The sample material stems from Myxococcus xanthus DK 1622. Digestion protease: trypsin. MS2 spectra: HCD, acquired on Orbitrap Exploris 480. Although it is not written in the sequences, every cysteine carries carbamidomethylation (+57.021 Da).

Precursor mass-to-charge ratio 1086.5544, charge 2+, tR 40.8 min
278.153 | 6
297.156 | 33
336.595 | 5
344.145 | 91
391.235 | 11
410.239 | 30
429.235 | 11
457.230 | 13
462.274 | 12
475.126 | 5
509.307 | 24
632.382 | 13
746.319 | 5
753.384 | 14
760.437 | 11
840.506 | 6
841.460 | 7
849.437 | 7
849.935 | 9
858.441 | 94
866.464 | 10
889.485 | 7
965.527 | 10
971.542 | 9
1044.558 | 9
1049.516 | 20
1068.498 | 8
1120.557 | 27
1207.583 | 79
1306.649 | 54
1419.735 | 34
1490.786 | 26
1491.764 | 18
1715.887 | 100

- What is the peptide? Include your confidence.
  DLDIPQALVSACEGAGLALMK (99%)

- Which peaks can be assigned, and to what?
  y2 = 278.153, y3 = 391.235, y4 = 462.274, y6 = 632.382, y8 = 760.437, y9 = 889.485, y10 = 1049.516, y11 = 1120.557, y12 = 1207.583, y13 = 1306.649, y14 = 1419.735, y15 = 1490.786, y17 = 1715.887, y17++ = 858.441, b3 = 344.145, b4 = 457.230, b7 = 753.384, b8 = 866.464, b9 = 965.527, y17-NH3++ = 849.935, b8-NH3 = 849.437, a4 = 429.235, int PQA = 297.156, int IPQA = 410.239, int PQALV = 509.307

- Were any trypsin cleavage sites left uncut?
  Count: 0.

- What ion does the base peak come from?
  The annotation at m/z 1715.887 is y17, which stands for the last 17 residues (PQALVSACEGAGLALMK), charge 1+.

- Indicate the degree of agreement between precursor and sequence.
  The theoretical m/z is 1086.5556, which gives an error of -1.1 ppm.